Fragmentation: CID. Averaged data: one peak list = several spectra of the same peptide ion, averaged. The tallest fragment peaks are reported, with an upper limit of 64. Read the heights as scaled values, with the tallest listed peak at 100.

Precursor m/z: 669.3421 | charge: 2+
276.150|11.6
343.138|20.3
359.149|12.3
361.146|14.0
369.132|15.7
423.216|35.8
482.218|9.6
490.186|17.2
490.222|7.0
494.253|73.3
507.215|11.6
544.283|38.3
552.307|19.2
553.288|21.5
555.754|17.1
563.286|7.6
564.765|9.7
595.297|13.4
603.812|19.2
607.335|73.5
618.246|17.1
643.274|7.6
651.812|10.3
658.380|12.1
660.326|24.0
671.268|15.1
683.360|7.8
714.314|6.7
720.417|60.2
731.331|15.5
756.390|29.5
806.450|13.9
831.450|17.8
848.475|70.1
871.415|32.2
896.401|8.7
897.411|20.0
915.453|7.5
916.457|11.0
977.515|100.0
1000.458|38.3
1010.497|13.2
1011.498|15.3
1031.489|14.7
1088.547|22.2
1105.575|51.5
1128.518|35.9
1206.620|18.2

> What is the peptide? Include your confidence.
MTQEQILAFEK
Estimated confidence: very high

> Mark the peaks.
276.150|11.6 y_2
343.138|20.3 b_3-18
359.149|12.3 int TQE
361.146|14.0 b_3
369.132|15.7 ?
423.216|35.8 y_3
482.218|9.6 ?
490.186|17.2 b_4
490.222|7.0 ?
494.253|73.3 y_4
507.215|11.6 ?
544.283|38.3 y_9-18^2+
552.307|19.2 ?
553.288|21.5 y_9^2+
555.754|17.1 ?
563.286|7.6 ?
564.765|9.7 ?
595.297|13.4 y_10-17^2+
603.812|19.2 y_10^2+
607.335|73.5 y_5
618.246|17.1 b_5
643.274|7.6 ?
651.812|10.3 ?
658.380|12.1 ?
660.326|24.0 precursor-18^2+
671.268|15.1 ?
683.360|7.8 ?
714.314|6.7 b_6-17
720.417|60.2 y_6
731.331|15.5 b_6
756.390|29.5 ?
806.450|13.9 ?
831.450|17.8 y_7-17
848.475|70.1 y_7
871.415|32.2 ?
896.401|8.7 ?
897.411|20.0 ?
915.453|7.5 b_8
916.457|11.0 ?
977.515|100.0 y_8
1000.458|38.3 ?
1010.497|13.2 ?
1011.498|15.3 ?
1031.489|14.7 ?
1088.547|22.2 y_9-17
1105.575|51.5 y_9
1128.518|35.9 ?
1206.620|18.2 y_10

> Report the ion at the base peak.
It is y_8 at m/z 977.515: the last 8 residues (EQILAFEK), charge 1+.

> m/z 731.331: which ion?
That's b_6 at m/z 731.331, in other words the first 6 residues (MTQEQI), charge 1+.

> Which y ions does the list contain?
y2, y3, y4, y5, y6, y7, y8, y9 and y10.